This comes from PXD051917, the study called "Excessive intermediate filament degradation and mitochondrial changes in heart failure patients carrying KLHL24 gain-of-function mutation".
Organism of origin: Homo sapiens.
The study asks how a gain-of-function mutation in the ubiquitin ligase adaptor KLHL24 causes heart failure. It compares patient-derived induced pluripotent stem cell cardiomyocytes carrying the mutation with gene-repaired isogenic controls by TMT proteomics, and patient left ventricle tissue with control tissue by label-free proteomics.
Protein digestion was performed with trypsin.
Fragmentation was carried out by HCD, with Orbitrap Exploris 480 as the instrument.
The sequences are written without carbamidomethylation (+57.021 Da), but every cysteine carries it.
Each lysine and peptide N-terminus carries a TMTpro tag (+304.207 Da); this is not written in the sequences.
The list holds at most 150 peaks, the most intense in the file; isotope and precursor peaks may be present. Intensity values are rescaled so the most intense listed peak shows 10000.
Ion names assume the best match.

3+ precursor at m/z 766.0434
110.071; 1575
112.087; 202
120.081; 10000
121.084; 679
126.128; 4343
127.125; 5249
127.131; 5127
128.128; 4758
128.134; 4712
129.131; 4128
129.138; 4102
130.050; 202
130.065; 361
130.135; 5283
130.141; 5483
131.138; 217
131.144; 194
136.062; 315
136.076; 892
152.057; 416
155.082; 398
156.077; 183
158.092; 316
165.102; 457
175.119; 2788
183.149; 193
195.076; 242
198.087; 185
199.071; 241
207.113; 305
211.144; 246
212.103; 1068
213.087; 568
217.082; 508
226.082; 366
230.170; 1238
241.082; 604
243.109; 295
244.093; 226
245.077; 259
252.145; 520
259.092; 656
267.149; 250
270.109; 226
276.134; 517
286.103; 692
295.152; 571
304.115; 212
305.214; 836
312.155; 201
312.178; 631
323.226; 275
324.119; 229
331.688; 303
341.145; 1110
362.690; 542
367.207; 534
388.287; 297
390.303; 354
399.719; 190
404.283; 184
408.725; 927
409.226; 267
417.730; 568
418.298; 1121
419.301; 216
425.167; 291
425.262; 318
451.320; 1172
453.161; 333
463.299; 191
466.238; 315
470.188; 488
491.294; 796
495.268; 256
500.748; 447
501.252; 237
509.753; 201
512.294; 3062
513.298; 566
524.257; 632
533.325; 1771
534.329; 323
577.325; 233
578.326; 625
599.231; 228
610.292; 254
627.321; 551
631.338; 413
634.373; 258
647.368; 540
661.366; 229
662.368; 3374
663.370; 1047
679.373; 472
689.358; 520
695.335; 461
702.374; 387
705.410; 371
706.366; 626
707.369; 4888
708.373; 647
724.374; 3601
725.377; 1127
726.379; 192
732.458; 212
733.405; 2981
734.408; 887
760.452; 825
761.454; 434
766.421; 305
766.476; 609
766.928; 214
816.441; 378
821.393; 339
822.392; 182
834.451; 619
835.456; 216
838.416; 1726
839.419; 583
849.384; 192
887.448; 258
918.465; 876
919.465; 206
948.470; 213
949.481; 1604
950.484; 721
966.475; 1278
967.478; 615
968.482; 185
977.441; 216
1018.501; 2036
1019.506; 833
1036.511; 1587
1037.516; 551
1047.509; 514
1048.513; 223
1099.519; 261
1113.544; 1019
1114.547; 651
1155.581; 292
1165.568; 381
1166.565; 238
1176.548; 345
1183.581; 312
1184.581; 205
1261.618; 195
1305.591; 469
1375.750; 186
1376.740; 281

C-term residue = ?
Arginine, i.e. R.

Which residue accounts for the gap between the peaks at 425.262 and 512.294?
Between the peaks lies a gap of 87.032, matching serine (S), for which the residue mass is 87.032.

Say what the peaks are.
| m/z | ion |
|---|---|
| 110.07 | imm H |
| 112.09 | imm R-NH3 |
| 120.08 | imm F |
| 121.08 | imm F isotope |
| 126.13 | reporter ion |
| 127.13 | reporter ion |
| 127.13 | reporter ion |
| 128.13 | reporter ion |
| 128.13 | reporter ion |
| 129.13 | reporter ion |
| 129.14 | reporter ion |
| 130.14 | reporter ion |
| 130.14 | reporter ion |
| 131.14 | reporter ion |
| 131.14 | reporter ion |
| 158.09 | y1-NH3+ |
| 175.12 | y1+ |
| 199.07 | internal-TD-H2O |
| 212.10 | internal-NP |
| 213.09 | internal-PD |
| 217.08 | internal-TD |
| 243.11 | internal-QN |
| 245.08 | internal-DE |
| 276.13 | internal-FQ |
| 286.10 | internal-TDS-H2O |
| 295.15 | y2-NH3+ |
| 304.12 | internal-TDS |
| 305.21 | intact tag |
| 312.18 | y2+ |
| 362.69 | y6++ |
| 390.30 | a1+ |
| 418.30 | b1+ |
| 419.30 | b1+ isotope |
| 425.26 | y3+ |
| 495.27 | y4-NH3+ |
| 512.29 | y4+ |
| 513.30 | y4+ isotope |
| 533.33 | b2+ |
| 534.33 | b2+ isotope |
| 610.29 | y5-NH3+ |
| 627.32 | y5+ |
| 634.37 | a3+ |
| 662.37 | b3+ |
| 663.37 | b3+ isotope |
| 705.41 | a4+ |
| 706.37 | y6-H2O+ |
| 724.37 | y6+ |
| 725.38 | y6+ isotope |
| 726.38 | y6+ 2nd isotope |
| 733.41 | b4+ |
| 734.41 | b4+ isotope |
| 816.44 | b5-H2O+ |
| 821.39 | y7-NH3+ |
| 822.39 | y7-NH3+ isotope |
| 834.45 | b5+ |
| 835.46 | b5+ isotope |
| 838.42 | y7+ |
| 839.42 | y7+ isotope |
| 948.47 | y8-H2O+ |
| 949.48 | b6+ |
| 950.48 | b6+ isotope |
| 966.48 | y8+ |
| 967.48 | y8+ isotope |
| 968.48 | y8+ 2nd isotope |
| 1018.50 | b7-H2O+ |
| 1019.51 | b7-H2O+ isotope |
| 1036.51 | b7+ |
| 1037.52 | b7+ isotope |
| 1113.54 | y9+ |
| 1114.55 | y9+ isotope |
| 1155.58 | a8+ |
| 1165.57 | b8-H2O+ |
| 1166.57 | b8-H2O+ isotope |
| 1183.58 | b8+ |
| 1184.58 | b8+ isotope |

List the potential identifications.
LDEATDSFFQNPDSLHR (99%)

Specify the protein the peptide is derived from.
DCN1-like protein 2 (DCUN1D2, Q6PH85), residues 37 to 53.